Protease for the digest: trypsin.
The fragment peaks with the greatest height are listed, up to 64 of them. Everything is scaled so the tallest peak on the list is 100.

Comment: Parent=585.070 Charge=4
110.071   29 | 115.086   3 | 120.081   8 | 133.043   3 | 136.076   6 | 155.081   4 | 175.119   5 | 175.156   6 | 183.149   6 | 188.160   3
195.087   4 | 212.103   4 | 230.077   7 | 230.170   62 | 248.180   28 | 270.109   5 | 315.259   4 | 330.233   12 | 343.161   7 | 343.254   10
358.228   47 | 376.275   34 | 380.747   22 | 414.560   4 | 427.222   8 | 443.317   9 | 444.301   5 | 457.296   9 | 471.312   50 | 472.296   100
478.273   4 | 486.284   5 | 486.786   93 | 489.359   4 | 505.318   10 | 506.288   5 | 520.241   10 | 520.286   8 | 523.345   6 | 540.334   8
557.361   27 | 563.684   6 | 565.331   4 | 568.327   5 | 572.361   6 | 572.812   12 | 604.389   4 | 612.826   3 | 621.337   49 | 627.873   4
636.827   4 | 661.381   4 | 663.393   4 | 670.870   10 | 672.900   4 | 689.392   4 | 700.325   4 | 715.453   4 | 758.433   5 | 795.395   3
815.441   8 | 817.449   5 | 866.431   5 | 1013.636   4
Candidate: NDLQGATLAIVPGDPDRVEK[TMT6plex]
Probability: 99%
Formula: C98[13C]4H170N27[15N]O34 | Intensity explained: 40% | Backbone bonds with an ion: 11 of 19 | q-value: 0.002 | Measured neutral mass: 2336.251 Da
Fragment annotation: 376.28 -> y1 | 505.32 -> y2 | 604.39 -> y3 | 380.75 -> y4^2+ | 486.79 -> y6^2+ | 572.81 -> y8^2+ | 621.34 -> y9^2+ | 414.56 -> y9^3+ | 670.87 -> y10^2+ | 230.08 -> b2 | 343.16 -> b3 | 700.33 -> b7 | 478.27 -> y6-NH3^2+ | 612.83 -> y9-NH3^2+ | 795.40 -> b8-H2O | 866.43 -> b9-H2O | 270.11 -> int. PGD | 230.17 -> cleaved tag